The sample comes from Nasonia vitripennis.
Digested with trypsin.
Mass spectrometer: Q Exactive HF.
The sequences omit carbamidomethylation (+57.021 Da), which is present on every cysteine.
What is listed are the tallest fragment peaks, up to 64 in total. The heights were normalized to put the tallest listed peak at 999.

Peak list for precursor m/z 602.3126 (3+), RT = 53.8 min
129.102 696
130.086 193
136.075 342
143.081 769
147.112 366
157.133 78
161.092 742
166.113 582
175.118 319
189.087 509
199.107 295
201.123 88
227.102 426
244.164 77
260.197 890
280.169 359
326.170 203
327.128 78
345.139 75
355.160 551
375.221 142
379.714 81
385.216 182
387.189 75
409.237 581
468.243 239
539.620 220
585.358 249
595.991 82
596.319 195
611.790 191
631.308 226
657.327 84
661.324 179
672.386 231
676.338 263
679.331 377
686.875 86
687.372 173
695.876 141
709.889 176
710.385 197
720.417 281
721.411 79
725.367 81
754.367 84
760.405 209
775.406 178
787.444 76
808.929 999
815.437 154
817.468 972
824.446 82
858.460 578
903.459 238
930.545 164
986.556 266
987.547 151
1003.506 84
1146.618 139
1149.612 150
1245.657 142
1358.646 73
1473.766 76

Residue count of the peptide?
It contains 16 residues.

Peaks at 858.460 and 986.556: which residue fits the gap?
Here the gap is 128.096, a match for lysine (K) with its residue mass of 128.095.

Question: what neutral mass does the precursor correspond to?
1803.916 Da, found by subtracting 1.00728 from the m/z and multiplying the difference by 3.

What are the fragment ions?
129.102 → y_1-H2O
130.086 → y_1-NH3
136.075 → imm Y
147.112 → y_1
161.092 → a_2
189.087 → b_2
260.197 → y_2
326.170 → int(PLD)
355.160 → int(PEQ)
375.221 → y_3
468.243 → int(PEQL)
539.620 → y_14+++
585.358 → y_5
596.319 → parent-H2O+++
631.308 → int(PEQLY)
672.386 → y_6
686.875 → y_12-H2O++
687.372 → y_12-NH3++
695.876 → y_12++
760.405 → y_13++
808.929 → y_14++
858.460 → y_8
986.556 → y_9
1149.612 → y_10
1245.657 → y_11-NH3

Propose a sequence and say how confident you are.
- STPEQLYKGESPLDLK [good]
Likely also present: AASDIAMTDLPPTHPIR (3+), giving b_2 143.081, y_1 175.118, b_4 345.139, y_6 720.417, y_7 817.468, y_8 930.545, y_10 1146.618